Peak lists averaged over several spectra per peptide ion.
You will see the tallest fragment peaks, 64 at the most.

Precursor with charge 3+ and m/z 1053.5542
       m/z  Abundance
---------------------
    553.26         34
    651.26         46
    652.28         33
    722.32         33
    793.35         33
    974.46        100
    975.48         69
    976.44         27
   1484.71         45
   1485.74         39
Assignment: GHTAAAAAAAAEPALGLTKPN[Deamidated]AVEPPQVTFSAK, probability 30%; else GHTAAAAAAAAEPALGLTKPNAVEPPQ[Deamidated]VTFSAK, probability 25%
Ion assignments for the first candidate: 974.46 -> y9; 975.48 -> y9 iso1; 651.26 -> b8; 1485.74 -> y14; 553.26 -> y5; 722.32 -> b9; 793.35 -> b10; 652.28 -> y6

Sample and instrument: The biological source of the sample is Zea mays. The fragmentation method was HCD. MS2 resolution: low (0.5 m/z tolerance).